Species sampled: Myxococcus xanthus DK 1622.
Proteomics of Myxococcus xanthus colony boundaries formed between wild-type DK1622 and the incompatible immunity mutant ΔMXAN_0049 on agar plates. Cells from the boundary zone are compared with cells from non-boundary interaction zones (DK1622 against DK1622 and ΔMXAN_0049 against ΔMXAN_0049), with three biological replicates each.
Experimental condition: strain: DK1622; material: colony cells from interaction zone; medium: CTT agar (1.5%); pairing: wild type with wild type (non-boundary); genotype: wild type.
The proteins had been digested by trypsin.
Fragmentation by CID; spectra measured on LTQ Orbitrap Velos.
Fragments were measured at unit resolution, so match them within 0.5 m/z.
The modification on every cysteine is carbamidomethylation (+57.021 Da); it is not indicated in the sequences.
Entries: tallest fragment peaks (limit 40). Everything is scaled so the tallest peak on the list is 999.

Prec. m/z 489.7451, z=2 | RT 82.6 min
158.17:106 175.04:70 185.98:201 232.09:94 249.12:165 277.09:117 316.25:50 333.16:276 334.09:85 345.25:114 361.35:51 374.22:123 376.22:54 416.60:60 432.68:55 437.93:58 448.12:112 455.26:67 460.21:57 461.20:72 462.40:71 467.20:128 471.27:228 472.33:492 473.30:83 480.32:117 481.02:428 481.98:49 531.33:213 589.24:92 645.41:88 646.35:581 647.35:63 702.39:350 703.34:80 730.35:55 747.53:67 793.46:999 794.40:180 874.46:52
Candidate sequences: {"NAFDWLGR": "confident"}
Calculated mass: 977.4719 Da
Mass error: +3.8 ppm
Intensity explained: 57%
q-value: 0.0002
Protein match: 2-amino-3-carboxymuconate-6-semialdehyde decarboxylase (MXAN_0918, Q1DDU4)
Observed mass: 977.476 Da
Ion assignments:
158.17 106 a2 or y1-17
175.04 70 y1
185.98 201 b2
232.09 94 y2
249.12 165 none
277.09 117 none
316.25 50 b3-17
333.16 276 b3
334.09 85 none
345.25 114 y3
361.35 51 none
374.22 123 none
376.22 54 none
416.60 60 none
432.68 55 y7^2
437.93 58 none
448.12 112 b4
455.26 67 none
460.21 57 none
461.20 72 none
462.40 71 none
467.20 128 none
471.27 228 none
472.33 492 none
473.30 83 none
480.32 117 none
481.02 428 parent-18^2
481.98 49 none
531.33 213 y4
589.24 92 none
645.41 88 none
646.35 581 y5
647.35 63 y5 iso1
702.39 350 none
703.34 80 none
730.35 55 b6-17
747.53 67 b6
793.46 999 y6
794.40 180 y6 iso1
874.46 52 none